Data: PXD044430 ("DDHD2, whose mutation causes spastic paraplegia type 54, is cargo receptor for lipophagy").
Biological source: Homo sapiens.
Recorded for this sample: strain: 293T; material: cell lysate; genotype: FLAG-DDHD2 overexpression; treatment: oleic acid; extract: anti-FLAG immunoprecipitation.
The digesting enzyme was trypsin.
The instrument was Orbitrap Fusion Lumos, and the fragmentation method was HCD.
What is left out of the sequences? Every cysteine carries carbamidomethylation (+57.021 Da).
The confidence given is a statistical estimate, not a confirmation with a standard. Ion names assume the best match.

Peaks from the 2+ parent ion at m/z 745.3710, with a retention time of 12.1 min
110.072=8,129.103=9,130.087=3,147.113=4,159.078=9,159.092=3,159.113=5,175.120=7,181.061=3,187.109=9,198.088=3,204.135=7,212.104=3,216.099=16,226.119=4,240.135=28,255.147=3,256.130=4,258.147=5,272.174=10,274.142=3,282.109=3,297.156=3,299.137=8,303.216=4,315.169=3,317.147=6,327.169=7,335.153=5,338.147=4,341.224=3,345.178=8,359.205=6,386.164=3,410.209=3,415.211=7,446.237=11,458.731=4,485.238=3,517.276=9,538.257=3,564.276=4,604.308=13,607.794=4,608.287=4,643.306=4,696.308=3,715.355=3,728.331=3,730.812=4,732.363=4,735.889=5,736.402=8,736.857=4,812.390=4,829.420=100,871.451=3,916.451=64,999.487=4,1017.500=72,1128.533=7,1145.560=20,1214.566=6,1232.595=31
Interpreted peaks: 175.120 (y1 +R), 272.174 (y2 +P), 359.205 (y3 +S), 446.237 (y4 +S), 517.276 (y5 +A), 604.308 (y6 +S), 732.363 (y7 +Q), 829.420 (y8 +P), 415.211 (y8(2+)), 916.451 (y9 +S), 458.731 (y9(2+)), 1017.500 (y10 +T), 1145.560 (y11 +Q), 1232.595 (y12 +S), 159.078 (b2 +AS), 258.147 (b3 +V), 345.178 (b4 +S), 255.147 (y2-NH3), 812.390 (y8-NH3), 999.487 (y10-H2O), 1128.533 (y11-NH3), 564.276 (y11-H2O(2+)), 1214.566 (y12-H2O), 607.794 (y12-H2O(2+)), 608.287 (y12-NH3(2+)), 240.135 (b3-H2O), 327.169 (b4-H2O), 643.306 (b7-H2O), 736.857 (parent-NH3(2+)), 159.113 (int(SV-CO)), 187.109 (int(SV)), 198.088 (int(SQ-H2O)), 216.099 (int(SQ)), 226.119 (int(PQ)), 256.130 (int(SVS-H2O)), 274.142 (int(SVS)), 297.156 (int(VSQ-H2O)), 299.137 (int(SQT-H2O)), 315.169 (int(VSQ)), 317.147 (int(SQT))
Potential peptides:
1. ASVSQTSPQSASSPR, 0.99
Elemental formula: C59H100N20O25 | Error: +7.1 ppm | From protein: RB1-inducible coiled-coil protein 1 (RB1CC1, Q8TDY2) | Measured neutral mass: 1488.727 Da | Order not shown by the fragments: A1-S2